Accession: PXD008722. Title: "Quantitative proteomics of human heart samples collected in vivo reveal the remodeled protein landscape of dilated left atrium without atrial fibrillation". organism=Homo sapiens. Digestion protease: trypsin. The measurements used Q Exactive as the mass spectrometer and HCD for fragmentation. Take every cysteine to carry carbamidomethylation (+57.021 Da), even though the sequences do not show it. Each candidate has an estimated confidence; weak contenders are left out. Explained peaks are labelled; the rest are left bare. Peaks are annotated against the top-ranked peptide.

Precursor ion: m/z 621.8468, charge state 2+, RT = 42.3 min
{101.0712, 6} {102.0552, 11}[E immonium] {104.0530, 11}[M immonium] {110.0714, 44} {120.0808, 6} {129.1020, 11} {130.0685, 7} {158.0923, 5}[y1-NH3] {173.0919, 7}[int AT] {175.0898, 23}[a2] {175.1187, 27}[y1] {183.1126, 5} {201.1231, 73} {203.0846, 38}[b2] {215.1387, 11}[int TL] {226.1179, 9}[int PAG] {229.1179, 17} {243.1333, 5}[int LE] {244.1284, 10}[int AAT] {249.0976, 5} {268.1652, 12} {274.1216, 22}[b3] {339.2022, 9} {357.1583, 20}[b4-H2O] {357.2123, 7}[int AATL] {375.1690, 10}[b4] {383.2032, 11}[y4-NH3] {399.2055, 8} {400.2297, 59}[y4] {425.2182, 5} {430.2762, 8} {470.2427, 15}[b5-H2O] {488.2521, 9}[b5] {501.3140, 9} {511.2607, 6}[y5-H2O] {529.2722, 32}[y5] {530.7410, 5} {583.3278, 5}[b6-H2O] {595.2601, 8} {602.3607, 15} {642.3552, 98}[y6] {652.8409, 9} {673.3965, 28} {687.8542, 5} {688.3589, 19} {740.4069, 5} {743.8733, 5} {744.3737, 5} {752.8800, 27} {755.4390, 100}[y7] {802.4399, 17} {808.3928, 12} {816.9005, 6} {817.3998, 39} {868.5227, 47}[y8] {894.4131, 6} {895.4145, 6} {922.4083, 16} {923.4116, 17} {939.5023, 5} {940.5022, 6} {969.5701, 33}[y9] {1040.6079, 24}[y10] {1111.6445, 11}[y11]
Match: MAATLILEPAGR (0.99)
Modified residues: none; Elemental formula: C54H95N15O16S; Monoisotopic mass: 1241.6802 Da; Precursor mass error: -0.9 ppm; Explained intensity: 58%; Order not fixed by the main ion series: P9-G11